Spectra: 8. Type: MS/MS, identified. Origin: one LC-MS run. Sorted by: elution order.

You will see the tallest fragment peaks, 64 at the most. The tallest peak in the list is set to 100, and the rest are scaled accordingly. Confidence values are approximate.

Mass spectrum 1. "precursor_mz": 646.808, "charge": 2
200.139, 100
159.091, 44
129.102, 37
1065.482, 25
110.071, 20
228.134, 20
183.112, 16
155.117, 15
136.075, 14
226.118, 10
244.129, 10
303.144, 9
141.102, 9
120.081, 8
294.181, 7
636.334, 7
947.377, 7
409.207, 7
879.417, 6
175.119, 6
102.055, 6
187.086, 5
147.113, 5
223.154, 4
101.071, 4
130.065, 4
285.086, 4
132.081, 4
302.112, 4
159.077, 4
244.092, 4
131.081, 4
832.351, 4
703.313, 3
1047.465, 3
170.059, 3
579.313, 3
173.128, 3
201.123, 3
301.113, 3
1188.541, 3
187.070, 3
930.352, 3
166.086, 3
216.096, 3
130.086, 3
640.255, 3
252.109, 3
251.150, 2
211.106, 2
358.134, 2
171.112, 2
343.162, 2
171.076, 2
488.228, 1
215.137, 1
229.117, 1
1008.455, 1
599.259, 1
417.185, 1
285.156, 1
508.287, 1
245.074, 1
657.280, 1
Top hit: NIGENEGGIDKF
Conf.: 99%
Protein match: 1,4-alpha-glucan-branching enzyme (GBE1, Q04446)
Ions assigned: immonium E 102.055, immonium F 120.081, y1 166.086, a2 200.139, b2-NH3 211.106, b2 228.134, internal EGG 244.092, b3 285.156, y2 294.181, internal GEN 301.113, internal GGID 343.162, internal NEGG 358.134, y3 409.207, y5 579.313, y6 636.334, b6-NH3 640.255, b6 657.280, y8 879.417, y9 1008.455, y10-H2O 1047.465, y10 1065.482

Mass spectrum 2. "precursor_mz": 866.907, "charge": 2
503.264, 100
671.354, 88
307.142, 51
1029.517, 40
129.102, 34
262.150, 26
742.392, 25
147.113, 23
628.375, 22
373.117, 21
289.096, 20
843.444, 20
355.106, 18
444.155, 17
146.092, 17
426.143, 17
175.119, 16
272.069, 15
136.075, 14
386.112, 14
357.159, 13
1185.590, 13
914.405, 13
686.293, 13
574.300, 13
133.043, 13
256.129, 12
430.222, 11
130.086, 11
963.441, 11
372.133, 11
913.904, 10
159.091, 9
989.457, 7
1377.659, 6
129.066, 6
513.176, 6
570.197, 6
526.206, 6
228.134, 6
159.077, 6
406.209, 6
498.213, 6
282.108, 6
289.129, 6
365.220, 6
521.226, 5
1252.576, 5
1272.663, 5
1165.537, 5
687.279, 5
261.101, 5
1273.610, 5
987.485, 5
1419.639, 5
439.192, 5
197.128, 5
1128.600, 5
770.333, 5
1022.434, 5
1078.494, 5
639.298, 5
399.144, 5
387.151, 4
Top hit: QC[Carbamidomethyl]TASGVWTAPAPVC[Carbamidomethyl]K
Conf.: 99%
Protein match: P-selectin (SELP, P16109)
Ions assigned: y1-H2O 129.102, y1-NH3 130.086, immonium C(cam) 133.043, y1 147.113, internal AS 159.077, immonium W 159.091, internal PV 197.128, a2 261.101, b2-NH3 272.069, b2 289.096, y2 307.142, internal PVC[Carbamidomethyl] 357.159, internal PAPV 365.220, b3-H2O 372.133, b3-NH3 373.117, y3 406.209, b4-NH3 444.155, y4 503.264, y5 574.300, y6 671.354, b7-H2O 686.293, b7-NH3 687.279, y7 742.392, y8 843.444, y9 1029.517, y10 1128.600, y11 1185.590

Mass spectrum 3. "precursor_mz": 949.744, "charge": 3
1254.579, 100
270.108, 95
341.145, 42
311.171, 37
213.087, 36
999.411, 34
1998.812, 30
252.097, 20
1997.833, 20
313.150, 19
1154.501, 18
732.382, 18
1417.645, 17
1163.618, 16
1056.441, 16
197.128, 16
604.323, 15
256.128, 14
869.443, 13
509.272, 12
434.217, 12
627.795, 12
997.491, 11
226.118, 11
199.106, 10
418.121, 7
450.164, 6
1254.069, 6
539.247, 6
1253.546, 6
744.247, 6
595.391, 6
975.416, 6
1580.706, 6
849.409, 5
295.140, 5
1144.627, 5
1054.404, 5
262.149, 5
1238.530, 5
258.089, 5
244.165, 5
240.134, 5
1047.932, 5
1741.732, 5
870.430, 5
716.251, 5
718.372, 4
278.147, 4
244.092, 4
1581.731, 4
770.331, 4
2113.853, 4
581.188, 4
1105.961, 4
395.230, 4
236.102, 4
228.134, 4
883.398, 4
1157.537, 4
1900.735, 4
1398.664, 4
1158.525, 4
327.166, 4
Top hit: DPGAPTPVNPC[Carbamidomethyl]C[Carbamidomethyl]YYPC[Carbamidomethyl]QHQGIC[Carbamidomethyl]VR isolated at M+1
Conf.: 90%
Protein match: Prostaglandin G/H synthase 1 (PTGS1, P23219)
Ions assigned: internal PV 197.128, internal PT 199.106, b2 213.087, internal PGA 226.118, b3-H2O 252.097, internal PC[Carbamidomethyl] 258.089, b3 270.108, internal PVN 311.171, a4 313.150, internal GAPT 327.166, b4 341.145, internal PTPV 395.230, internal PC[Carbamidomethyl]C[Carbamidomethyl] 418.121, y3 434.217, internal PTPVN 509.272, b6 539.247, internal PC[Carbamidomethyl]C[Carbamidomethyl]Y 581.188, y5 604.323, y10++ 627.795, y6 732.382, internal PC[Carbamidomethyl]C[Carbamidomethyl]YY 744.247, b9 849.409, y7 869.443, y8 997.491, y15++ 999.411, y16-NH3++ 1047.932, y16++ 1056.441, y17++ 1105.961, y18++ 1154.501, y9 1157.537, y20++ 1253.546, y10 1254.579, y11 1417.645, y12 1580.706, y15 1997.833

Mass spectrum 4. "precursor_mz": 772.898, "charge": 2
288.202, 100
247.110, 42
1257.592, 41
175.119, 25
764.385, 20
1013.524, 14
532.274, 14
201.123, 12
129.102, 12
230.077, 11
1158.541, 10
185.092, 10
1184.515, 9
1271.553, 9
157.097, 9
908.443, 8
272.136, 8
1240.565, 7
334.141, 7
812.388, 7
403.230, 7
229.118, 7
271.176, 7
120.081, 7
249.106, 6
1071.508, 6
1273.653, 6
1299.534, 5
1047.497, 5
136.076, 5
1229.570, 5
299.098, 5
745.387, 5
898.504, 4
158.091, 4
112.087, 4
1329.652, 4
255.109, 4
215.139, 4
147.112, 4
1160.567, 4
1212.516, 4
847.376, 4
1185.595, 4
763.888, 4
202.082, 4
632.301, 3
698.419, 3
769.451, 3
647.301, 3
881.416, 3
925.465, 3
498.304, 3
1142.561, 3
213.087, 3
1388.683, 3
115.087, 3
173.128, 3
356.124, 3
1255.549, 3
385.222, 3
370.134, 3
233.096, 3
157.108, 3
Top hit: RDIISIAEDEDLR
Conf.: 99%
Protein match: X-ray repair cross-complementing protein 6 (XRCC6, P12956)
Ions assigned: immonium R-NH3 112.087, y1-H2O 157.108, y1-NH3 158.091, internal IS-CO 173.128, y1 175.119, internal IS 201.123, internal DI 229.118, b2-NH3 255.109, y2-NH3 271.176, b2 272.136, y2 288.202, b3 385.222, y3 403.230, b4 498.304, y4 532.274, y5 647.301, b6 698.419, parent-H2O++ 763.888, parent-NH3++ 764.385, b7 769.451, y7 847.376, b8 898.504, b9 1013.524, y9 1047.497, b10 1142.561, y10 1160.567, b11-NH3 1240.565, b11 1257.592, y11 1273.653, y12 1388.683

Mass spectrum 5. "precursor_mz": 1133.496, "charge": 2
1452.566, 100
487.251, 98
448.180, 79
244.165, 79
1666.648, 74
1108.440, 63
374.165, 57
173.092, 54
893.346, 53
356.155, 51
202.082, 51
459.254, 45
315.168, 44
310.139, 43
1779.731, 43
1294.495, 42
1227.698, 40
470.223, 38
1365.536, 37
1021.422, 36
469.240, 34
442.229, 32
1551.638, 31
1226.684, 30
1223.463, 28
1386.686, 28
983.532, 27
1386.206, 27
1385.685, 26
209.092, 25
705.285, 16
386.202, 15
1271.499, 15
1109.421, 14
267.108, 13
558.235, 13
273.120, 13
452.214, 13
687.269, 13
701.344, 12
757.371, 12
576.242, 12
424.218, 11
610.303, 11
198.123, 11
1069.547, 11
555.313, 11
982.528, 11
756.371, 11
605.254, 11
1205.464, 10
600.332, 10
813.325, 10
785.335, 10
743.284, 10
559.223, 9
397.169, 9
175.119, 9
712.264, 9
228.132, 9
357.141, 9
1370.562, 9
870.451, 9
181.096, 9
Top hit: TASNIIDVSAADSQGMEQHEY
Conf.: 99%
Protein match: Ragulator complex protein LAMTOR1 (LAMTOR1, Q6IAA8)
Ions assigned: b2 173.092, internal SN 202.082, internal NI 228.132, internal HE 267.108, internal ASN 273.120, internal SNI 315.168, b4-H2O 356.155, b4-NH3 357.141, b4 374.165, internal ASNI 386.202, y3 448.180, a5 459.254, b5-H2O 469.240, b5-NH3 470.223, b5 487.251, y4-H2O 558.235, y4-NH3 559.223, y4 576.242, b6 600.332, y5-H2O 687.269, y5 705.285, y7 893.346, y9 1108.440, y10-H2O 1205.464, y10 1223.463, y11 1294.495, y12 1365.536, y13 1452.566, y14 1551.638, y15 1666.648, y16 1779.731

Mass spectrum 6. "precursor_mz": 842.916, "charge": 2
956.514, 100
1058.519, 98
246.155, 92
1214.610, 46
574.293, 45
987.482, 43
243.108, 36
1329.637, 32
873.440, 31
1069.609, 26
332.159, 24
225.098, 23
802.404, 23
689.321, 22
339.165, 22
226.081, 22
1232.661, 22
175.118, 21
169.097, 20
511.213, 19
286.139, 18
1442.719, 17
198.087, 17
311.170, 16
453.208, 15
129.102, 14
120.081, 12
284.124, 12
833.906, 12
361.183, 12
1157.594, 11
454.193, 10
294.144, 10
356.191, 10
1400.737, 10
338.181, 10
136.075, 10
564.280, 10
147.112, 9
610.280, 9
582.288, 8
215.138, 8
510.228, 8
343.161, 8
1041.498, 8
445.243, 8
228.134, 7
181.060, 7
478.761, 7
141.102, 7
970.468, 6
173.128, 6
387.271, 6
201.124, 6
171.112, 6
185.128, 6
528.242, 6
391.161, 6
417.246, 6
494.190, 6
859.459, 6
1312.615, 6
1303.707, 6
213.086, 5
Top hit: QNLDGVANALDNVDAR
Conf.: 99%
Protein match: Ubiquitin-like modifier-activating enzyme 1 (UBA1, P22314)
Ions assigned: y1 175.118, internal AL 185.128, b2-H2O 225.098, b2-NH3 226.081, internal NL 228.134, b2 243.108, y2 246.155, b3-H2O 338.181, b3-NH3 339.165, internal NLD 343.161, b3 356.191, y3 361.183, b4-H2O 453.208, b4-NH3 454.193, b5-H2O 510.228, b5-NH3 511.213, b5 528.242, y5 574.293, b6-NH3 610.280, y6 689.321, y7 802.404, parent-H2O++ 833.906, y8 873.440, y9 987.482, y10-NH3 1041.498, y10 1058.519, y11 1157.594, y12 1214.610, y13-NH3 1312.615, y13 1329.637, y14 1442.719
Likely interfering peptide: VADPAYLPTQQDVLR/2 at m/z 843.45, with b2 171.112, b3 286.139, y3 387.271, y7 859.459, y8 956.514, y10 1232.661

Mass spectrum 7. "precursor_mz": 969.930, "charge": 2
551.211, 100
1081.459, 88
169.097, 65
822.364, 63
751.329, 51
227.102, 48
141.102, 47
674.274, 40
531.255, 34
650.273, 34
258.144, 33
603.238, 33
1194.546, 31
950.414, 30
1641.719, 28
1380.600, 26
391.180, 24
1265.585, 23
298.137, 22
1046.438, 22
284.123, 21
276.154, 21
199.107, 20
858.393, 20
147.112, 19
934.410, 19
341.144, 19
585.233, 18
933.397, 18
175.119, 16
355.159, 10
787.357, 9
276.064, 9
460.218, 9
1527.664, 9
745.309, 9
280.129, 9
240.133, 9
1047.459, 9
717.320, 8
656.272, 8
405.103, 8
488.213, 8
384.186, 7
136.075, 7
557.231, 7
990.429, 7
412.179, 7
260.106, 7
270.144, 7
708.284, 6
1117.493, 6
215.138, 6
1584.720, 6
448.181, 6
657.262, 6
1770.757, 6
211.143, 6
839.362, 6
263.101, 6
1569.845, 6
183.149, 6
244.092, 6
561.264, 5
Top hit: APEGGFDAIMQATVC[Carbamidomethyl]DEK
Conf.: 99%
Protein match: Integrin beta-3 (ITGB3, P05106)
Ions assigned: a2 141.102, y1 147.112, b2 169.097, internal PE-CO 199.107, internal PE 227.102, internal EGG 244.092, y2-H2O 258.144, internal MQ 260.106, internal FD 263.101, a3 270.144, internal C[Carbamidomethyl]D 276.064, y2 276.154, b3-H2O 280.129, internal PEG 284.123, b3 298.137, internal PEGG 341.144, b4 355.159, a5 384.186, y3 391.180, internal C[Carbamidomethyl]DE 405.103, b5 412.179, internal PEGGF 488.213, y4 551.211, internal PEGGFD 603.238, y5 650.273, b7-H2O 656.272, b7 674.274, a8 717.320, b8 745.309, y6 751.329, y7 822.364, b9 858.393, y8-NH3 933.397, y17++ 934.410, y8 950.414, y9 1081.459, b11 1117.493, y10 1194.546, y11 1265.585, y12 1380.600, y13 1527.664, y15 1641.719, y16 1770.757

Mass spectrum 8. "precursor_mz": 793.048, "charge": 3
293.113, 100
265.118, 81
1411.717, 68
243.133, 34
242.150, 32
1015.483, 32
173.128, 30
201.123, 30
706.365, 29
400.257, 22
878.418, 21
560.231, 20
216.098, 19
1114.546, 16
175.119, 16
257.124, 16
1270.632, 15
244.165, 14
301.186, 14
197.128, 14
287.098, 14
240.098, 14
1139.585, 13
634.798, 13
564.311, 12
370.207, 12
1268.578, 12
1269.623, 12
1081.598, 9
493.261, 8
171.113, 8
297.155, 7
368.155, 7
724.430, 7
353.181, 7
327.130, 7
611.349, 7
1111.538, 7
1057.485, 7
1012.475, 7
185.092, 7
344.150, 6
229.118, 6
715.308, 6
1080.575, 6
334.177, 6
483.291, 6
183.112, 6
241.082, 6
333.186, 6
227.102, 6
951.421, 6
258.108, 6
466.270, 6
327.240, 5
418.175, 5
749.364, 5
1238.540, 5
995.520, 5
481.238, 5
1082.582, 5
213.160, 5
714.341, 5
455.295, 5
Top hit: YEISSDGNVPSIVHSFEDVGPK isolated at M+1
Conf.: 90%
Protein match: Integrin alpha-2 (ITGA2, P17301)
Ions assigned: internal IS-CO 173.128, internal IS-H2O 183.112, internal PS 185.092, internal VP 197.128, internal IS 201.123, internal IV 213.160, internal EI 243.133, y2 244.165, a2 265.118, internal DGN 287.098, b2 293.113, y3 301.186, y4 400.257, y13++ 706.365, y8 878.418, y9 1015.483, y10 1114.546, y13 1411.717

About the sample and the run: This sample is of Homo sapiens origin. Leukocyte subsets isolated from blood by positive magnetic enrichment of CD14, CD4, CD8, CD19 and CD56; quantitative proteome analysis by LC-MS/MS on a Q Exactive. The fragmentation method was HCD.